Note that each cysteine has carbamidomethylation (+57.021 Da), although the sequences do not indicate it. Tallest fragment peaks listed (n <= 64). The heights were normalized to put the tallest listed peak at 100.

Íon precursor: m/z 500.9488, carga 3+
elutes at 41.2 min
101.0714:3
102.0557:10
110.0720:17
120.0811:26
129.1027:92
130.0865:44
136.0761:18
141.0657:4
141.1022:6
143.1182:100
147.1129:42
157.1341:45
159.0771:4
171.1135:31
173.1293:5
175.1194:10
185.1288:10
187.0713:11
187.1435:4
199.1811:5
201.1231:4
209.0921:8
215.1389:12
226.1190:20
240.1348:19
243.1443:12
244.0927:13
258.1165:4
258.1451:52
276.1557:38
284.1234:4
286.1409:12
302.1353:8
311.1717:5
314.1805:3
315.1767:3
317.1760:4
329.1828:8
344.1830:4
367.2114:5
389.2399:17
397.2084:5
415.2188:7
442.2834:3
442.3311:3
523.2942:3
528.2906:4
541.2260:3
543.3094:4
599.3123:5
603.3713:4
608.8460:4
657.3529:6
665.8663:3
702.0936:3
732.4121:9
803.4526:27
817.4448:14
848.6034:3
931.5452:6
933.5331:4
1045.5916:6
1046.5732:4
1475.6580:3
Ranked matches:
  VADGINKAETLIEK, 99%
Modifications: none
Intensity explained: 68%
Backbone bonds with an ion: 10 of 13
Source protein: PTS fructose transporter subunit IIC (fruA, A0A0B7GV04)
Interpreted peaks: a2+ at 143.12, y1-H2O+ at 129.10, a3+ at 258.15, y1-NH3+ at 130.09, y1+ at 147.11, y2+ at 276.16, b2+ at 171.11, y7+ at 803.45, y3+ at 389.24, internal-ADG at 244.09, internal-NK at 243.14, b3+ at 286.14, internal-TL at 215.14, internal-AD at 187.07, E immonium at 102.06, y6+ at 732.41, internal-KAE at 329.18, internal-AET at 302.14, internal-AETL at 415.22, y8+ at 931.55, y12-NH3++ at 657.35, y9+ at 1045.59, internal-KAE-H2O at 311.17, internal-AD-CO at 159.08, internal-AET-H2O at 284.12, y5+ at 603.37, internal-ETL at 344.18, internal-TL-CO at 187.14, internal-NKA at 314.18, y9++ at 523.29, y12++ at 665.87

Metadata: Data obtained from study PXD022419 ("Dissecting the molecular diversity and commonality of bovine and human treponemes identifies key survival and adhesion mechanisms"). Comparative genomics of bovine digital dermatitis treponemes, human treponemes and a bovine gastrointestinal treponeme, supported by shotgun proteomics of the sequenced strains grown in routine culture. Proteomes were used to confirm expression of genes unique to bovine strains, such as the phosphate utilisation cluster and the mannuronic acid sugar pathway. Recorded for this sample: material: cell pellet. Enzyme: trypsin. The spectra were recorded on Q Exactive.